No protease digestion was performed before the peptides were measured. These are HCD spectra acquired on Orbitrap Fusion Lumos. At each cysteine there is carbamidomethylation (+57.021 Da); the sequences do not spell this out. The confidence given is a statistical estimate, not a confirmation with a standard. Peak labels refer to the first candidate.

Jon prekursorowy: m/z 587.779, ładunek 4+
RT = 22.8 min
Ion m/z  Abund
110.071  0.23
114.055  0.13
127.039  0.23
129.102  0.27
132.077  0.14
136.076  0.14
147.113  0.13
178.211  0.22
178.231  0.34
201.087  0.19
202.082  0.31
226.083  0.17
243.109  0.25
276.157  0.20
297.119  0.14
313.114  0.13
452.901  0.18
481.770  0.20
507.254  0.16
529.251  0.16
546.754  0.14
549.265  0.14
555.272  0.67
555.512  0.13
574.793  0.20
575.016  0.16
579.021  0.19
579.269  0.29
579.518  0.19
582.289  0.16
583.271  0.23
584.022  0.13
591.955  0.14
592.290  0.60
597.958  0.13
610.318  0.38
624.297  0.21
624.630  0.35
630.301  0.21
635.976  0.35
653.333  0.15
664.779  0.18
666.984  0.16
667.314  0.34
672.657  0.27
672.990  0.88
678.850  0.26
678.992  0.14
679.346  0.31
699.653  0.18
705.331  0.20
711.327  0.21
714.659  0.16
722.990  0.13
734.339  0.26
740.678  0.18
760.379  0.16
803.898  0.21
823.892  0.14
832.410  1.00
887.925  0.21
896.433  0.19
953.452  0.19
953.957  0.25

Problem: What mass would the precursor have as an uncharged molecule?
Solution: From (m/z − 1.00728) × 4 we get 2347.087 Da.

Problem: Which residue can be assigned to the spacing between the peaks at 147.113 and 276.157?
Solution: That is a gap of 129.044, so it matches glutamate (E) (residue mass 129.043).

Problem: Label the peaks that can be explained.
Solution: {"147.113": "y1 +K", "276.157": "y2 +E", "481.770": "y8^2", "574.793": "y10^2 +GE", "610.318": "y11^2 +A", "678.850": "y12^2 +H", "452.901": "y12^3", "760.379": "y13^2 +Y", "507.254": "y13^3", "803.898": "y14^2 +S", "832.410": "y15^2 +G", "555.272": "y15^3", "896.433": "y16^2 +Q", "597.958": "y16^3", "953.452": "y17^2 +N", "635.976": "y17^3", "114.055": "b1 +(+42.01)-A", "201.087": "b2 +S", "129.102": "y1-H2O", "823.892": "y15-NH3^2", "887.925": "y16-NH3^2", "297.119": "b3-H2O", "583.271": "precursor-H2O^4", "110.071": "immonium H", "136.076": "immonium Y", "679.346": "y12^2 iso1", "953.957": "y17^2 iso1"}

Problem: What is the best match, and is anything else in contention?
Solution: {"(+42.01)-ASNQNQGSYHAGETKARTEEK": "99%"}